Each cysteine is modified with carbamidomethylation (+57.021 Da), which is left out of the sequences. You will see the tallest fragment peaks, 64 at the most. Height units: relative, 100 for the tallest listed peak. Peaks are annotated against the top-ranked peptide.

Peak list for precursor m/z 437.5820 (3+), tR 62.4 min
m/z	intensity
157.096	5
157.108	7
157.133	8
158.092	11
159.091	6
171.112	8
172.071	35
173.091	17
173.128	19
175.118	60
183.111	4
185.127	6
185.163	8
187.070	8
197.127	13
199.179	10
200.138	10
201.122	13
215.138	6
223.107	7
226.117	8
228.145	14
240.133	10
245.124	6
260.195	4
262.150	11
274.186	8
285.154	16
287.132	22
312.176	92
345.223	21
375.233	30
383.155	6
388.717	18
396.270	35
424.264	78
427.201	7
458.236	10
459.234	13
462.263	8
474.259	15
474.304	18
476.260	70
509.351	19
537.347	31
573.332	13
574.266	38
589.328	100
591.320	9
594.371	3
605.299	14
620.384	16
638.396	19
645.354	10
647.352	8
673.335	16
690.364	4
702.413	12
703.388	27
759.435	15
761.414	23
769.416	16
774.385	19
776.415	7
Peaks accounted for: y1 +R = 175.12 | y2 +H = 312.18 | y3 +D = 427.20 | y4 +F = 574.27 | y5 +V = 673.34 | y6 +T = 774.39 | b2 +RA = 228.15 | b4 +PV = 424.26 | b5 +I = 537.35 | b6 +T = 638.40 | y1-H2O = 157.11 | y1-NH3 = 158.09 | b6-H2O = 620.38 | a4 = 396.27 | a5 = 509.35
Proposed peptide: RAPVITVFDHR (very strong)
Formula: C59H95N19O15
Precursor mass error: -1.0 ppm
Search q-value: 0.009
Neutral mass: 1309.724 Da
Stretches of unproven order: R1-A2, P3-V4

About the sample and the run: Enzymatic digestion was performed using trypsin. For these measurements the instrument was Q Exactive.